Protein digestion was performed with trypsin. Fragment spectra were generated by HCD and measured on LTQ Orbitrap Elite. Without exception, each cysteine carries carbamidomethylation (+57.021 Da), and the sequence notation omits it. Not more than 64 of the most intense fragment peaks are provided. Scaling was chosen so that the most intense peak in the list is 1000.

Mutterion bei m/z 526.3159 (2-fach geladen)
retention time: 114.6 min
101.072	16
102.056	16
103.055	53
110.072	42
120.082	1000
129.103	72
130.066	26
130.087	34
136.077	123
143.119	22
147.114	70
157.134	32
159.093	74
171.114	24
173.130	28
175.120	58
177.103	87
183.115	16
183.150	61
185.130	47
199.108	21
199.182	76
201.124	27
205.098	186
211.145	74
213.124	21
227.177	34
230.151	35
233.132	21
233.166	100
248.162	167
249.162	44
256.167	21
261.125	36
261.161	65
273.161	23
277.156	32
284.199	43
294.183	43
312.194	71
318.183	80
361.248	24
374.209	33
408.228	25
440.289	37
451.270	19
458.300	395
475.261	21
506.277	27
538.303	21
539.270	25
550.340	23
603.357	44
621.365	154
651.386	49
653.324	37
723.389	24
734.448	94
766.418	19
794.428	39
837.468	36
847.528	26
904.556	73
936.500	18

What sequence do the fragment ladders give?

The precursor appears at m/z 526.3159 with charge 2+; its neutral mass is 1050.617 Da.

From a start of water plus a proton (19.018), the y ions read from the C-terminal end:
y1 147.114: +128.096 = K
y2 248.162: +101.048 = T
y3 361.248: +113.086 = L/I
y4 458.300: +97.052 = P
y5 621.365: +163.065 = Y
y6 734.448: +113.083 = L/I
y7 847.528: +113.080 = L/I
y8 904.556: +57.028 = G
Last y ion to whole peptide (MH+): 147.07 = F

Reading from the N-terminal end, the b series starts at a proton (1.007):
b2 205.098: +204.091 = a gap that may be F + G (this step gives no order)
b3 318.183: +113.085 = L/I

The matched sequence, FGLLYPLTK, has a theoretical mass of 1050.611 Da. The masses do not tell L from I, so that choice is not read from the ladders.

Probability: 0.99
Ions assigned: 147.114 (y(1)), 248.162 (y(2)), 361.248 (y(3)), 458.300 (y(4)), 621.365 (y(5)), 734.448 (y(6)), 847.528 (y(7)), 904.556 (y(8)), 205.098 (b(2)), 318.183 (b(3)), 129.103 (y(1)-H2O), 130.087 (y(1)-NH3), 230.151 (y(2)-H2O), 440.289 (y(4)-H2O), 603.357 (y(5)-H2O), 177.103 (a(2)), 143.119 (GL-CO internal), 171.114 (GL internal), 183.150 (PL-CO internal), 199.182 (LL-CO internal), 211.145 (PL internal), 227.177 (LL internal), 233.132 (YP-CO internal), 249.162 (LY-CO internal), 261.125 (YP internal), 277.156 (LY internal), 284.199 (GLL internal), 294.183 (PLT-H2O internal), 312.194 (PLT internal), 374.209 (LYP internal), 475.261 (YPLT internal), 120.082 (immonium F), 136.077 (immonium Y)